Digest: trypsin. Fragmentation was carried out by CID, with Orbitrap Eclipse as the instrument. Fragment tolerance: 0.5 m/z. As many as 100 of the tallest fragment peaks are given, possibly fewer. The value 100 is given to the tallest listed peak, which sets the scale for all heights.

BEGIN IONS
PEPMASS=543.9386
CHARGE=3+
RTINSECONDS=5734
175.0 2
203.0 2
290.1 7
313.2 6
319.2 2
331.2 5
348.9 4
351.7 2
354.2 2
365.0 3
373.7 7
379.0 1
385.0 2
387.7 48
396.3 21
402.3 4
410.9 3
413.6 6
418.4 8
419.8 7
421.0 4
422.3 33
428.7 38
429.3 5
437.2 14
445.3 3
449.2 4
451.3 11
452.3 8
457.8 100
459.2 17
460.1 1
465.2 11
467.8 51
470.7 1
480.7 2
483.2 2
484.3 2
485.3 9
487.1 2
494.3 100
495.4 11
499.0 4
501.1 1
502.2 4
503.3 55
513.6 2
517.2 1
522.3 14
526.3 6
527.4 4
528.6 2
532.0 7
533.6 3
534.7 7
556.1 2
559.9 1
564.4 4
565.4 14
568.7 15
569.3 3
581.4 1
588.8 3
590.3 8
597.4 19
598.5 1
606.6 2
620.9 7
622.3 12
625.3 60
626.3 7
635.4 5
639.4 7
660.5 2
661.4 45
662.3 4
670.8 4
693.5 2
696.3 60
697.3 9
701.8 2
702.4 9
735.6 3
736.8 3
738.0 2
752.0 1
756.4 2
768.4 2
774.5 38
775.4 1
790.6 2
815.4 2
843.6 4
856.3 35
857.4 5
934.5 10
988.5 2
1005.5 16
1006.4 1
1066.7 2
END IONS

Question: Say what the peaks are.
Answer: 290.1: y2+ | 437.2: y3+ | 494.3: y4+ | 625.3: y5+ | 313.2: y5++ | 696.3: y6+ | 348.9: y6++ | 856.3: y7+ | 428.7: y7++ | 485.3: y8++ | 418.4: b1+ | 661.4: b3+ | 774.5: b4+ | 387.7: b4++ | 934.5: b5+ | 467.8: b5++ | 1005.5: b6+ | 503.3: b6++ | 568.7: b7++ | 597.4: b8++ | 670.8: b9++ | 495.4: y4+ isotope | 626.3: y5+ isotope | 662.3: b3+ isotope | 697.3: y6+ isotope | 775.4: b4+ isotope | 857.4: y7+ isotope | 1006.4: b6+ isotope

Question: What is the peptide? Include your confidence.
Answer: [TMTpro]-IENLC[Carbamidomethyl]AMGFDR - 99%

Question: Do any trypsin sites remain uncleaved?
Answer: No, none.

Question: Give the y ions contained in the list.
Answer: y2, y3, y4, y5, y6, y7 and y8.